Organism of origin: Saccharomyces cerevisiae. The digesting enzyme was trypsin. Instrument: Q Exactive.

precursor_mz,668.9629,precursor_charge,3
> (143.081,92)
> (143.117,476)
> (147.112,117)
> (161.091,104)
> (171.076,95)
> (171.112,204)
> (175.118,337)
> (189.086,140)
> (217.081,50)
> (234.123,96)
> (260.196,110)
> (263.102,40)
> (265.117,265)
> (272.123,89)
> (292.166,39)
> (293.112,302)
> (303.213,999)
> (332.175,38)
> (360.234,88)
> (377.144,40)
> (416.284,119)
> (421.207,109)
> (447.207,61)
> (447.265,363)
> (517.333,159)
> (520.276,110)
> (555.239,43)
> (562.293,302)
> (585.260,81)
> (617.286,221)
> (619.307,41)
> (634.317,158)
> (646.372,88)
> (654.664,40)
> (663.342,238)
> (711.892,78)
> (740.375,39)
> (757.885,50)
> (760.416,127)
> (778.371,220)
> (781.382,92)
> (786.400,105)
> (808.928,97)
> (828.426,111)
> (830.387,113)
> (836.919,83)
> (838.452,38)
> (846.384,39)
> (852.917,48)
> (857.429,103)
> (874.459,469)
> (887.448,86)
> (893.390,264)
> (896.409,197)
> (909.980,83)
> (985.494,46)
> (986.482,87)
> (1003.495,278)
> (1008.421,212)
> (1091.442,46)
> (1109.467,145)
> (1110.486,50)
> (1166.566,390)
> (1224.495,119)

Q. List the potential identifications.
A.
* KYEVNFDTDDDTDSGKR [99%]

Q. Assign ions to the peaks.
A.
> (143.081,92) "none"
> (143.117,476) "none"
> (147.112,117) "none"
> (161.091,104) "none"
> (171.076,95) "none"
> (171.112,204) "none"
> (175.118,337) "y1"
> (189.086,140) "internal DT-CO"
> (217.081,50) "internal DT"
> (234.123,96) "none"
> (260.196,110) "none"
> (263.102,40) "internal FD"
> (265.117,265) "internal YE-CO"
> (272.123,89) "none"
> (292.166,39) "b2"
> (293.112,302) "internal YE"
> (303.213,999) "y2"
> (332.175,38) "y6²⁺"
> (360.234,88) "y3"
> (377.144,40) "internal NFD"
> (416.284,119) "none"
> (421.207,109) "b3"
> (447.207,61) "y8²⁺"
> (447.265,363) "y4"
> (517.333,159) "none"
> (520.276,110) "b4"
> (555.239,43) "y10²⁺"
> (562.293,302) "y5"
> (585.260,81) "none"
> (617.286,221) "b5-NH3"
> (619.307,41) "none"
> (634.317,158) "b5"
> (646.372,88) "none"
> (654.664,40) "none"
> (663.342,238) "y6"
> (711.892,78) "none"
> (740.375,39) "none"
> (757.885,50) "none"
> (760.416,127) "none"
> (778.371,220) "y7"
> (781.382,92) "b6"
> (786.400,105) "none"
> (808.928,97) "none"
> (828.426,111) "none"
> (830.387,113) "none"
> (836.919,83) "none"
> (838.452,38) "none"
> (846.384,39) "none"
> (852.917,48) "none"
> (857.429,103) "none"
> (874.459,469) "none"
> (887.448,86) "none"
> (893.390,264) "y8"
> (896.409,197) "b7"
> (909.980,83) "none"
> (985.494,46) "none"
> (986.482,87) "none"
> (1003.495,278) "none"
> (1008.421,212) "y9"
> (1091.442,46) "y10-H2O"
> (1109.467,145) "y10"
> (1110.486,50) "none"
> (1166.566,390) "none"
> (1224.495,119) "y11"

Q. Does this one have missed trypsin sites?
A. Uncut after K1 and K16; total 2.

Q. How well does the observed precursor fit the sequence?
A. A theoretical m/z of 668.9642 puts the error at -2.0 ppm.

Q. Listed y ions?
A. y1, y2, y3, y4, y5, y6, y7, y8, y9, y10 and y11.

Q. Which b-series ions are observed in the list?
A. b2, b3, b4, b5, b6 and b7.